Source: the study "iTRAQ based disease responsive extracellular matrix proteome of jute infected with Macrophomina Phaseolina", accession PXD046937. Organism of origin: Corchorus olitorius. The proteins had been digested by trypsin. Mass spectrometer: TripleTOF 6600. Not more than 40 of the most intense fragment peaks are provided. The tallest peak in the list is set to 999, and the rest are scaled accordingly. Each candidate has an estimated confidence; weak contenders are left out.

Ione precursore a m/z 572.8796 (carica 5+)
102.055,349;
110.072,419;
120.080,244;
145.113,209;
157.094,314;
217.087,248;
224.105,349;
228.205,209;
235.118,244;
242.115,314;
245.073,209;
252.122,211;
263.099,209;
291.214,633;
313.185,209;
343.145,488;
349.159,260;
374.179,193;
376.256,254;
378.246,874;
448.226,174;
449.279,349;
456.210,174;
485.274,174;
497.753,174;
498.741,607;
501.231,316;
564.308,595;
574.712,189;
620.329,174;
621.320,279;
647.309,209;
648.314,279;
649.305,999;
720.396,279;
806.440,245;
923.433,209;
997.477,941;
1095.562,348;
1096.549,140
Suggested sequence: (+144.10)-NNAGFPHNVIFDEDEIPSGVDASK(+144.10), 90%
PTMs: an iTRAQ 4-plex tag on the N-terminus and an iTRAQ 4-plex tag on K24; Explained intensity: 41%; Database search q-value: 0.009; From protein: Plastocyanin (COLO4_26078, A0A1R3HZ20); Protein's organism: Corchorus olitorius; Precursor neutral mass: 2859.362 Da; Stretches of unproven order: N1-F5, P6-N8, V9-S18, G19-V20
Identified fragments: 102.055 -> imm E, 110.072 -> imm H, 120.080 -> imm F, 291.214 -> y1, 349.159 -> int(PHN), 378.246 -> y2, 448.226 -> int(PHNV), 449.279 -> y3, 456.210 -> int(PSGVD), 498.741 -> b8(2+), 564.308 -> y4, 620.329 -> a5, 648.314 -> b5, 720.396 -> y6